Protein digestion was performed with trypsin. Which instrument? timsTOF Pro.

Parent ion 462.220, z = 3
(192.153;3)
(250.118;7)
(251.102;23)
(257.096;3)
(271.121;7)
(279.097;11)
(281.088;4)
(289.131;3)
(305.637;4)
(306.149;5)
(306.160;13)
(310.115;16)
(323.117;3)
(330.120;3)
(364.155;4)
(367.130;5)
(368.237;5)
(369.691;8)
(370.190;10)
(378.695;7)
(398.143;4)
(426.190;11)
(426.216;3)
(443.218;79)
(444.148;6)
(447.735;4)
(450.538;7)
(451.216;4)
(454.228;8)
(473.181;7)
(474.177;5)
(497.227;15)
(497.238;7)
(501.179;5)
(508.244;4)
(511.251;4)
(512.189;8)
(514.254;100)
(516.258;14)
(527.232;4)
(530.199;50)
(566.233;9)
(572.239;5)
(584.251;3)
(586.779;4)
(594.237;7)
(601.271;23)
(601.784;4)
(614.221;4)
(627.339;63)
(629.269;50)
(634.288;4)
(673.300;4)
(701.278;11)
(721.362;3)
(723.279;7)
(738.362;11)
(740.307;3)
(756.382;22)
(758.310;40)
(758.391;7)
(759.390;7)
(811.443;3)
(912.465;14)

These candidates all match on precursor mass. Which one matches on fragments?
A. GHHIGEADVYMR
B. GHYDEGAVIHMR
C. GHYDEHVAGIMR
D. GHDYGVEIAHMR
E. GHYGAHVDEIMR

Selected: D, GHDYGVEIAHMR. Ion types: b and y; matched: 1 for A, 6 for B, 4 for C, 12 for D and 2 for E.

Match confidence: 99%
Interpreted peaks:
306.160,y2
443.218,y3
514.254,y4
627.339,y5
756.382,y6
378.695,y6(2+)
912.465,y8
310.115,b3
473.181,b4
530.199,b5
629.269,b6
758.310,b7
289.131,y2-17
426.190,y3-17
497.227,y4-17
369.691,y6-18(2+)
447.735,y8-18(2+)
586.779,y10-18(2+)
512.189,b5-18
740.307,b7-18
601.271,a6
251.102,int(DY-28)
279.097,int(DY)